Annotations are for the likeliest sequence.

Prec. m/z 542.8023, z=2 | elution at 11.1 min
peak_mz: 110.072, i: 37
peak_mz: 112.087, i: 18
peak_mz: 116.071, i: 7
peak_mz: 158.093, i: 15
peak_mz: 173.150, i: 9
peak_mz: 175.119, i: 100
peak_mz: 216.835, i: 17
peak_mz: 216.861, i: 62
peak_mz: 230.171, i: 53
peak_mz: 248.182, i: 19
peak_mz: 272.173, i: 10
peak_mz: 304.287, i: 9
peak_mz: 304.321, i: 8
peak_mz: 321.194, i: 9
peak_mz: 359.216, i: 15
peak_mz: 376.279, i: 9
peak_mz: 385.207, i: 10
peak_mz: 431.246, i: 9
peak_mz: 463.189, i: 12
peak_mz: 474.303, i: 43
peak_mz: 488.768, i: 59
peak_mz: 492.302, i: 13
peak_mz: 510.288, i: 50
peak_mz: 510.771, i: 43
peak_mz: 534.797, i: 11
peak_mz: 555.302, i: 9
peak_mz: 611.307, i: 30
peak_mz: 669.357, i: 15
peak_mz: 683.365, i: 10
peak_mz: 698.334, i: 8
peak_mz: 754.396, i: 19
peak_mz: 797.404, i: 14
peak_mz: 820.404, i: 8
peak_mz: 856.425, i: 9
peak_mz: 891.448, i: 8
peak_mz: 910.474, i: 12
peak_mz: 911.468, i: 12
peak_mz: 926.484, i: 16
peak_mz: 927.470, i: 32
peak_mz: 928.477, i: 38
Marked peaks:
175.119: y1
474.303: y4
359.216: b1
611.307: b3
698.334: b4
797.404: b5
910.474: b6
158.093: y1-NH3
110.072: H immonium
112.087: R-NH3 immonium
230.171: cleaved tag
Shortlist: {"[TMT6plex]-EHDSVLR": "strong, 90%"}
PTMs: a TMT 6/10/11-plex tag on the N-terminus
Chemical formula: C43[13C]4H78N13[15N]O15
Calculated monoisotopic mass: 1083.5876 Da
Precursor error: +2.3 ppm
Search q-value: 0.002
Species: Rattus norvegicus
Measured neutral mass: 1083.590 Da
Order not fixed by the main ion series: H2-D3
Likely also present: [TMT6plex]-GGSLPPHAQVHGSR (3+), giving b3 431.246, y5 555.302, y6 683.365, y7 754.396

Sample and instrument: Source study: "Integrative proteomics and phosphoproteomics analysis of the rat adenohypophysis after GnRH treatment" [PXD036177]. The sample derives from Rattus norvegicus. Conditions of this sample: material: adenohypophysis; multiplexed conditions: negative control and GnRH (gonadorelin) treated. The digestion used trypsin. Which instrument and fragmentation? Q Exactive HF and HCD.